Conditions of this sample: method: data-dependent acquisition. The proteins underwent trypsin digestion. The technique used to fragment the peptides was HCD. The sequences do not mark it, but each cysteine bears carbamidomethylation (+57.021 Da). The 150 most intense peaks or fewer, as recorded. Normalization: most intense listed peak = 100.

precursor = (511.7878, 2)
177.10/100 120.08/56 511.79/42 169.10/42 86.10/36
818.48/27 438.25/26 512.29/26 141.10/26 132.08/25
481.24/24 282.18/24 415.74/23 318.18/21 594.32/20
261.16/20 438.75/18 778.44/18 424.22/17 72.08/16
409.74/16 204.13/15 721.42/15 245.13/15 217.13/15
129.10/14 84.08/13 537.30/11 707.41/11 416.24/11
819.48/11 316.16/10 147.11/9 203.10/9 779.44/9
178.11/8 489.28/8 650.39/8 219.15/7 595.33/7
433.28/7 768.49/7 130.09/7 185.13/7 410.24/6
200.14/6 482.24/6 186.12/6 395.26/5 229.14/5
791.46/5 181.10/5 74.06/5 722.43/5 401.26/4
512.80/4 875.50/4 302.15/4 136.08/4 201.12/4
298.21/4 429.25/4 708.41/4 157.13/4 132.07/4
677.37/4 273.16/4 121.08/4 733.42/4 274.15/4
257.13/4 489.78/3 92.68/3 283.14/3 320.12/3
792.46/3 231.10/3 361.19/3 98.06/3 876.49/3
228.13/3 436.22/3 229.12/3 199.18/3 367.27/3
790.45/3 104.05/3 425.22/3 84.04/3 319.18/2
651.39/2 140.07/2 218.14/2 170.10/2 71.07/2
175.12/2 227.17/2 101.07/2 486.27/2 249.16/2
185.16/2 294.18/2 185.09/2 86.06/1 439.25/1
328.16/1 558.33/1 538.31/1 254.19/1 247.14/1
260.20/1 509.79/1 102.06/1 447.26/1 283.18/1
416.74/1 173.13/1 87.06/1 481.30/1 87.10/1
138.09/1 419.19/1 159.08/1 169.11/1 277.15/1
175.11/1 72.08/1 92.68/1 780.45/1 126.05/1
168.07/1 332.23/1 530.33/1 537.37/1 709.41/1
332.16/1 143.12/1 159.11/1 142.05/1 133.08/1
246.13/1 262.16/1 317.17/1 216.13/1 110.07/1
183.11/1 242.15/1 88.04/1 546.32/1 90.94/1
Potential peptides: unidentified
Precursor neutral mass: 1021.561 Da